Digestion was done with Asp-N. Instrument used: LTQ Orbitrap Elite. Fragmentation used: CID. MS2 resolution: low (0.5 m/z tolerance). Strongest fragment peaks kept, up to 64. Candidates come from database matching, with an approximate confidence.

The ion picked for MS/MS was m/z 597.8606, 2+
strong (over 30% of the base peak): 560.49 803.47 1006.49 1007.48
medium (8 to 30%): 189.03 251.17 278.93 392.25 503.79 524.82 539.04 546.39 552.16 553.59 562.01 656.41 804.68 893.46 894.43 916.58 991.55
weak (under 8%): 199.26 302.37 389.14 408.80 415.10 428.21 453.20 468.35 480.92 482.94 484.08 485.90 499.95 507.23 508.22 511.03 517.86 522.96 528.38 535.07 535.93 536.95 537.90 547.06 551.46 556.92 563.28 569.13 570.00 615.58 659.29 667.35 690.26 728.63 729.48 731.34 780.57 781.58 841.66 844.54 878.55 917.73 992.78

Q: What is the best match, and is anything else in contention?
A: DYLFKLLLIG 99%

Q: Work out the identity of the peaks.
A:
560.49 b9^2
1006.49 b8
1007.48 b8+i
803.47 y7
893.46 b7
503.79 b8^2
916.58 y8
278.93 b2
539.04 b4
656.41 y6
392.25 b3
251.17 a2
189.03 y2
894.43 b7+i
917.73 y8+i
667.35 b5
415.10 y4
528.38 y5

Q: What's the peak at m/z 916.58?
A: The ion y8 accounts for m/z 916.58: the last 8 residues (LFKLLLIG), charge 1+.

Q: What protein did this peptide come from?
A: GTP-binding protein ypt1 (ypt1, P11620), residues 6 to 15.

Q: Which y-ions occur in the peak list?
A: y2, y4, y5, y6, y7 and y8.